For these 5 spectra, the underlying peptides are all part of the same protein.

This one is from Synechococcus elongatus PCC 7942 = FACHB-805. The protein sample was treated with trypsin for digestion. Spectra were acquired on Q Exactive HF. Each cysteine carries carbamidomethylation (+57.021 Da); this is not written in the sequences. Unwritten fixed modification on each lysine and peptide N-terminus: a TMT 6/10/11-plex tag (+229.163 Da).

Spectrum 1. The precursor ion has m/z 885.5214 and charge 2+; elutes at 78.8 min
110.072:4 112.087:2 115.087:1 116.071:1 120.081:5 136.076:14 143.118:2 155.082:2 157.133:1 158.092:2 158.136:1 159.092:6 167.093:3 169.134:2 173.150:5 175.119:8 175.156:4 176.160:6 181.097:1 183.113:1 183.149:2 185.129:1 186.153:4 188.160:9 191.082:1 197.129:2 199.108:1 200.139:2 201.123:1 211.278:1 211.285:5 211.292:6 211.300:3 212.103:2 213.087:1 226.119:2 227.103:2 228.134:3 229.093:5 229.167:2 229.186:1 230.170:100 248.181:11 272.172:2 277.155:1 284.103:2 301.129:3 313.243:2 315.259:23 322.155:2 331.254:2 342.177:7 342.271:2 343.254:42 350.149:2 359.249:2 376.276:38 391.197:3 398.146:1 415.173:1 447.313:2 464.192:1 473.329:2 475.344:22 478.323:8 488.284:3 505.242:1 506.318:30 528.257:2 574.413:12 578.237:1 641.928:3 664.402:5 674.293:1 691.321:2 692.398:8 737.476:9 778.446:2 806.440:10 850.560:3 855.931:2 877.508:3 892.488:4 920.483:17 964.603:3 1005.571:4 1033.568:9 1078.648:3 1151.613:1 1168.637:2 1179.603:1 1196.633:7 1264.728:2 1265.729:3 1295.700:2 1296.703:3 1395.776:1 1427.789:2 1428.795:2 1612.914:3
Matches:
1. LYWNNLYVVK (0.99)
Marked peaks: 230.17 -> whole tag, 343.25 -> b1, 376.28 -> y1, 506.32 -> b2, 315.26 -> a1, 475.34 -> y2, 920.48 -> b5, 136.08 -> Y immonium, 574.41 -> y3, 806.44 -> b4, 1033.57 -> b6, 737.48 -> y4, 478.32 -> a2, 692.40 -> b3, 1196.63 -> b7, 342.18 -> internal-NNL, 159.09 -> W immonium, 664.40 -> a3, 229.09 -> internal-NN, 1005.57 -> a6, 892.49 -> a5, 1078.65 -> y7, 391.20 -> internal-NLY, 964.60 -> y6, 1296.70 -> b8 isotope, 850.56 -> y5, 301.13 -> internal-WN, 228.13 -> internal-NL, 1295.70 -> b8, 322.16 -> internal-YW-28, 350.15 -> internal-YW, 778.45 -> a4, 1168.64 -> a7, 359.25 -> y1-17, 1428.80 -> y9 isotope, 200.14 -> internal-NL-28, 1427.79 -> y9, 1264.73 -> y8, 528.26 -> internal-WNNL, 415.17 -> internal-WNN, 1179.60 -> b7-17, 505.24 -> internal-NNLY, 277.16 -> internal-LY, 464.19 -> internal-YWN, 578.24 -> internal-YWNN

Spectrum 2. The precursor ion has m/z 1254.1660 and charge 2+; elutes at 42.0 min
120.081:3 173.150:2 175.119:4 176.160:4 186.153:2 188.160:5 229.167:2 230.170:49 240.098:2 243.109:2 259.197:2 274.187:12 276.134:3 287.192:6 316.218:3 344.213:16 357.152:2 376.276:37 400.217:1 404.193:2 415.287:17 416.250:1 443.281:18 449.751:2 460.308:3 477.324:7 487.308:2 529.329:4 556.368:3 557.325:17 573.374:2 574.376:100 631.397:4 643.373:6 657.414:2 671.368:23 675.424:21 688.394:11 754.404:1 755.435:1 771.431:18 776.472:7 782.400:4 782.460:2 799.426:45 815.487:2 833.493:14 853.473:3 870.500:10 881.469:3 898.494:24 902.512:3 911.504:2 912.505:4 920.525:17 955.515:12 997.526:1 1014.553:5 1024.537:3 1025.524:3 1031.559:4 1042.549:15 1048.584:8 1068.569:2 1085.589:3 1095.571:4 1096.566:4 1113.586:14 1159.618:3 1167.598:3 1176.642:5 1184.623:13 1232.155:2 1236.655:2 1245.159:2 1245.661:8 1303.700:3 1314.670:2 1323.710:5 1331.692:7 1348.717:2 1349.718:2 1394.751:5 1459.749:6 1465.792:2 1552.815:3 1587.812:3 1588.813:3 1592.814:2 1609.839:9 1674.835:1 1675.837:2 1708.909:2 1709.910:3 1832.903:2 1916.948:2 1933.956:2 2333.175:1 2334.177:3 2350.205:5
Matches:
1. GGVNNQVGSAAFQQSGTTPTK (0.99)
Marked peaks: 574.38 -> y3, 230.17 -> whole tag, 799.43 -> b6, 376.28 -> y1, 898.49 -> b7, 671.37 -> b5, 675.42 -> y4, 443.28 -> b3, 771.43 -> a6, 415.29 -> a3, 920.53 -> y7, 557.33 -> b4, 344.21 -> b2, 1042.55 -> b9, 1113.59 -> b10, 833.49 -> y6, 1184.62 -> b11, 955.52 -> b8, 870.50 -> a7, 1609.84 -> y14, 1245.66 -> parent-17^2, 1048.58 -> y8, 776.47 -> y5, 1331.69 -> b12, 477.32 -> y2, 1459.75 -> b13, 287.19 -> b1, 643.37 -> a5, 1323.71 -> y10, 1394.75 -> y11, 1176.64 -> y9, 1014.55 -> a9, 1096.57 -> b10-17, 1031.56 -> y8-17, 529.33 -> a4, 1095.57 -> b10-18, 782.40 -> b6-17, 1085.59 -> a10, 1588.81 -> b14 isotope, 881.47 -> b7-17, 1159.62 -> y9-17, 120.08 -> F immonium, 316.22 -> a2, 1025.52 -> b9-17, 276.13 -> internal-FQ, 1587.81 -> b14, 1024.54 -> b9-18, 1303.70 -> a12, 1552.82 -> y13, 1709.91 -> y15 isotope, 902.51 -> y7-18, 556.37 -> y3-18, 1167.60 -> b11-17, 259.20 -> a1, 1708.91 -> y15, 1314.67 -> b12-17, 815.49 -> y6-18, 657.41 -> y4-18, 1592.81 -> y14-17, 1465.79 -> y12, 1933.96 -> b18, 1675.84 -> b15 isotope, 243.11 -> internal-NQ, 404.19 -> internal-FQQ, 357.15 -> internal-NNQ, 1832.90 -> b17, 1245.16 -> parent-18^2, 1674.84 -> b15

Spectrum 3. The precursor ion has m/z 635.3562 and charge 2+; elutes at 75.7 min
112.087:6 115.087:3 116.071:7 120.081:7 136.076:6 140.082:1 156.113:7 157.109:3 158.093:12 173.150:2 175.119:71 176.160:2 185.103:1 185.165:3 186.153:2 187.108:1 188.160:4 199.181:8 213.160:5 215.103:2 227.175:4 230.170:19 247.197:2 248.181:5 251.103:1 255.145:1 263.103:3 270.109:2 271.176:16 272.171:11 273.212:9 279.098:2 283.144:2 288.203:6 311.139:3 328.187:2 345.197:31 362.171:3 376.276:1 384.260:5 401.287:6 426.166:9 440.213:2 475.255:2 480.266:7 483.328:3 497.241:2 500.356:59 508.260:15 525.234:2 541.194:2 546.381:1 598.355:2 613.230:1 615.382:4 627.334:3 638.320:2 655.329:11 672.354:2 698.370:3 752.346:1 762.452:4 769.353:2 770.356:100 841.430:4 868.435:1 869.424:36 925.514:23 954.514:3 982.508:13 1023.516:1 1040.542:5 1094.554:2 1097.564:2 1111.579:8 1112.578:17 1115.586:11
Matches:
1. DYFDVLIR (0.99)
Marked peaks: 770.36 -> b4, 175.12 -> y1, 500.36 -> y4, 869.42 -> b5, 345.20 -> b1, 925.51 -> y7, 230.17 -> whole tag, 271.18 -> y2-17, 508.26 -> b2, 982.51 -> b6, 158.09 -> y1-17, 655.33 -> b3, 426.17 -> internal-YFD, 199.18 -> internal-LI-28, 120.08 -> F immonium, 480.27 -> a2, 401.29 -> y3, 136.08 -> Y immonium, 288.20 -> y2, 112.09 -> R-17 immonium, 213.16 -> internal-VL, 384.26 -> y3-17, 841.43 -> a5, 615.38 -> y5, 762.45 -> y6, 227.18 -> internal-LI, 627.33 -> a3, 362.17 -> internal-FDV, 157.11 -> y1-18, 263.10 -> internal-FD, 954.51 -> a6, 185.17 -> internal-VL-28, 311.14 -> internal-YF, 483.33 -> y4-17, 525.23 -> internal-YFDV, 328.19 -> internal-DVL, 215.10 -> internal-DV, 283.14 -> internal-YF-28, 598.36 -> y5-17, 475.26 -> internal-FDVL, 187.11 -> internal-DV-28, 752.35 -> b4-18

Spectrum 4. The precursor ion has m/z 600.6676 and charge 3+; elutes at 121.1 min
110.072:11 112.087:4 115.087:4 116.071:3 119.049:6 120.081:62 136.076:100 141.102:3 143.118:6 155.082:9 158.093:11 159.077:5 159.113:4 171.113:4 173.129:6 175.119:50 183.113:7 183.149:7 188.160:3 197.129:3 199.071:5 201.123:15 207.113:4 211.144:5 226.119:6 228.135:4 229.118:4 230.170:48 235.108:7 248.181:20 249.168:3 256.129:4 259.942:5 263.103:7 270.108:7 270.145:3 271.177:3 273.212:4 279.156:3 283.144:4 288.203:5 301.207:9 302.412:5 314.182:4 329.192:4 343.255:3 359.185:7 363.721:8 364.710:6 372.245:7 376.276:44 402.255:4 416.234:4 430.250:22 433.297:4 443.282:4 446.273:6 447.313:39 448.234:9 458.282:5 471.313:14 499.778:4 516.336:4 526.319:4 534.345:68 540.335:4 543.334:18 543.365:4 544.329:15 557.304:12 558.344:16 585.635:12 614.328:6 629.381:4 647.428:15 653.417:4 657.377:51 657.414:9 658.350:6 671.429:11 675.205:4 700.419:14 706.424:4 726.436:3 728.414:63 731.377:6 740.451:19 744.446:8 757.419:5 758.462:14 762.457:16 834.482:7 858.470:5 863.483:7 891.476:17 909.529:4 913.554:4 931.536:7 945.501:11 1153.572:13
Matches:
1. AEINAYFDISAK (0.99)
Marked peaks: 136.08 -> Y immonium, 534.35 -> y3, 728.41 -> b5, 120.08 -> F immonium, 657.38 -> b4, 230.17 -> whole tag, 376.28 -> y1, 447.31 -> y2, 430.25 -> b2, 543.33 -> b3, 891.48 -> b6, 762.46 -> y5, 647.43 -> y4, 201.12 -> internal-IS, 700.42 -> a5, 1153.57 -> b8, 301.21 -> b1, 744.45 -> y5-18, 263.10 -> internal-FD, 183.11 -> internal-IS-18, 235.11 -> internal-AY, 863.48 -> a6, 173.13 -> internal-IS-28, 159.08 -> internal-SA, 629.38 -> a4, 402.26 -> a2, 228.14 -> internal-IN, 229.12 -> internal-DI, 207.11 -> internal-AY-28, 909.53 -> y6, 516.34 -> y3-18, 273.21 -> a1
Probably mixed in: AAVSLSVSTVTPLGDR/3 at m/z 601.34, with 175.12 -> y1, 372.25 -> b2, 471.31 -> b3, 557.30 -> y5, 558.34 -> b4, 658.35 -> y6, 671.43 -> b5, 757.42 -> y7, 758.46 -> b6, 858.47 -> y8, 945.50 -> y9

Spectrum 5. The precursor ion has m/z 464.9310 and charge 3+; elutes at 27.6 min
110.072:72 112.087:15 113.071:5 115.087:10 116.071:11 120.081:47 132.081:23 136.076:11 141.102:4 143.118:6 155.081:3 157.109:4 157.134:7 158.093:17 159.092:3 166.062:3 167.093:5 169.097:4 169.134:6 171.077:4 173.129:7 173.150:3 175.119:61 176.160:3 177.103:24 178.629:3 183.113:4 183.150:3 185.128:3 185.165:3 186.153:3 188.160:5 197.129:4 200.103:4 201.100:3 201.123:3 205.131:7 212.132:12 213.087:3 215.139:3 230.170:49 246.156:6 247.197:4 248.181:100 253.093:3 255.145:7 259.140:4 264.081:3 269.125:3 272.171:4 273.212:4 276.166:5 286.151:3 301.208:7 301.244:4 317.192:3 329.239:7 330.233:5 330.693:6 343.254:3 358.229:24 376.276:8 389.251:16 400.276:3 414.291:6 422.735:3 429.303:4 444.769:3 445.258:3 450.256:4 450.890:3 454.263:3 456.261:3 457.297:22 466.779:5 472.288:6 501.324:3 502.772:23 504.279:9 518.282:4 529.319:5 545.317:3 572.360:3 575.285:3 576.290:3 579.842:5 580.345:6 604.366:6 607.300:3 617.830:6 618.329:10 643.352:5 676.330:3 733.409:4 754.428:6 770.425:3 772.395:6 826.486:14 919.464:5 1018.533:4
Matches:
1. QVFERDITR (0.99)
Marked peaks: 175.12 -> y1, 230.17 -> whole tag, 120.08 -> F immonium, 358.23 -> b1, 502.77 -> b6^2, 457.30 -> b2, 158.09 -> y1-17, 389.25 -> y3, 112.09 -> R-17 immonium, 504.28 -> y4, 604.37 -> b3, 330.69 -> y5^2, 772.40 -> y6-17, 276.17 -> y2, 919.46 -> y7-17, 330.23 -> a1, 643.35 -> y5-17, 518.28 -> y8^2, 259.14 -> y2-17, 157.11 -> y1-18, 1018.53 -> y8-17, 733.41 -> b4, 429.30 -> a2, 445.26 -> b5^2

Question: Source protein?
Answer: Phycobiliprotein ApcE (apcE, P28035, Synechococcus sp.).

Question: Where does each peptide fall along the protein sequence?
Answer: DYFDVLIR (228-235), QVFERDITR (294-302), GGVNNQVGSAAFQQSGTTPTK (494-514), LYWNNLYVVK (597-606), AEINAYFDISAK (624-635).

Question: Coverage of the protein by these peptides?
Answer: They account for 60 of the protein's 705 residues (9%).